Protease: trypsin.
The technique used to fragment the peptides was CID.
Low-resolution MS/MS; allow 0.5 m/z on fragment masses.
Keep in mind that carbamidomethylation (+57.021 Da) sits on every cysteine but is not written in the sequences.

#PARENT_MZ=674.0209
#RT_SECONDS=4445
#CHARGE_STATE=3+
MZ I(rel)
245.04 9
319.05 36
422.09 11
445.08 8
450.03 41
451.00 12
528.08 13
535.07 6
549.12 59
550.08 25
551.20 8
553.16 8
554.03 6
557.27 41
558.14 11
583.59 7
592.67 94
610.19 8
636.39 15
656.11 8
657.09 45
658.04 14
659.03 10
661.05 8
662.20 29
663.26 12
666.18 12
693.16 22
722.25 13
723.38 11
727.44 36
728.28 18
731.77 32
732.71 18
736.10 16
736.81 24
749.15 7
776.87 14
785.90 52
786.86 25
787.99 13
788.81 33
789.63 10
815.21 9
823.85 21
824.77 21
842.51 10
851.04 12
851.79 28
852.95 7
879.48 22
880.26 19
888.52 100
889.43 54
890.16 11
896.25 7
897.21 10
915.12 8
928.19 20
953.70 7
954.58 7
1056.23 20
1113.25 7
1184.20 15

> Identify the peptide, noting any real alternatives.
LMEAIEDLKLDSIVMGSR (near certain)

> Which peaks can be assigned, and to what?
* 245.04 = b2
* 319.05 = y3
* 445.08 = b4
* 450.03 = y4
* 451.00 = y4+i
* 549.12 = y5
* 550.08 = y5+i
* 553.16 = y10²⁺
* 592.67 = y16³⁺
* 610.19 = y11²⁺
* 636.39 = b11²⁺ or y17³⁺
* 662.20 = y6
* 663.26 = y6+i
* 727.44 = b13-H2O²⁺
* 731.77 = y13²⁺
* 736.81 = b13²⁺
* 749.15 = y7
* 776.87 = b14-H2O²⁺
* 785.90 = b14²⁺
* 788.81 = y14²⁺
* 823.85 = y15²⁺
* 842.51 = b15-H2O²⁺
* 851.79 = b15²⁺
* 888.52 = y16²⁺
* 897.21 = b8-H2O
* 953.70 = y17²⁺